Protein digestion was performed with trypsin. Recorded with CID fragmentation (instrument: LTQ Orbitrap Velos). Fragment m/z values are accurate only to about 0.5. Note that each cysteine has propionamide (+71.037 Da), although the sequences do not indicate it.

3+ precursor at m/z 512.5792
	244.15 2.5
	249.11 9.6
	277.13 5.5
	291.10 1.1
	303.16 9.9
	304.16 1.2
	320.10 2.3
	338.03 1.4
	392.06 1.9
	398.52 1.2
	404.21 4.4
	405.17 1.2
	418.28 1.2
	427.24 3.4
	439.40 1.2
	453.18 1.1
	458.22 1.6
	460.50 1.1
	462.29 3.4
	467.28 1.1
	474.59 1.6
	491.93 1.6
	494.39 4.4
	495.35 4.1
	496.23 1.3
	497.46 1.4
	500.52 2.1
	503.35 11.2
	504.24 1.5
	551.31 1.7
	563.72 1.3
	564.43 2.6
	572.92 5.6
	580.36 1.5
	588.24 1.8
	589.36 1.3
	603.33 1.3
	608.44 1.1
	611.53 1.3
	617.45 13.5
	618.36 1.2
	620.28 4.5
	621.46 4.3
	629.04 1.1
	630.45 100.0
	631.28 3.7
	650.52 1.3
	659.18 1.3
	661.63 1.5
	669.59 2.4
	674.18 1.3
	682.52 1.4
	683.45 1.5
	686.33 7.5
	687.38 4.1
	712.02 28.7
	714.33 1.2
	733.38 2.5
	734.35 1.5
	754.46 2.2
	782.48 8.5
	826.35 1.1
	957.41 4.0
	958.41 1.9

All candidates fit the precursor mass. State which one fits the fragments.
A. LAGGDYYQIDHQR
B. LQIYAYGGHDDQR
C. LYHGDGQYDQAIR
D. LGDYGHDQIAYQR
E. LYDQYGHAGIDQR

Option E: LYDQYGHAGIDQR.

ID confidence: confident
Fragment ions: 249.11 -> a2+, 277.13 -> b2+, 303.16 -> y2+, 427.24 -> y8++, 494.39 -> b9-H2O++, 503.35 -> b9++, 572.92 -> y10++, 617.45 -> b11++, 630.45 -> y11++, 712.02 -> y12++